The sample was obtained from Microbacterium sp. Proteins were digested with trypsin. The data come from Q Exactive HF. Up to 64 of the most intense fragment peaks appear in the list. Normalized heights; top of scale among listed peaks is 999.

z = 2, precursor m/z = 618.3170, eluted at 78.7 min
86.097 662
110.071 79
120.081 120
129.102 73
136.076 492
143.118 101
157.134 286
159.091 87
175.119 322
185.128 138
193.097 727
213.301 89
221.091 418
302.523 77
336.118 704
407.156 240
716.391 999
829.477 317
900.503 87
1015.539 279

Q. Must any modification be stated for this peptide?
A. No, there is none to report.

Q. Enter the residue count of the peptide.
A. The peptide is 11 residues long.

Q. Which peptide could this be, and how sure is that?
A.
1. GYDAIVAELER, 99%

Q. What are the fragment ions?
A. 86.097 (imm. L/I) | 136.076 (imm. Y) | 157.134 (int(AI-CO)) | 175.119 (y1) | 185.128 (int(AI)) | 193.097 (a2) | 221.091 (b2) | 336.118 (b3) | 407.156 (b4) | 716.391 (y6) | 829.477 (y7) | 1015.539 (y9)

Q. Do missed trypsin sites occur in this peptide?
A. No, none.

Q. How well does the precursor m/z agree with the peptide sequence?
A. The mass error is +0.1 ppm, as the calculated m/z is 618.3170.

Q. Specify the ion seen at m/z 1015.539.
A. Ion y9 is the peak at m/z 1015.539: the last 9 residues (DAIVAELER), charge 1+.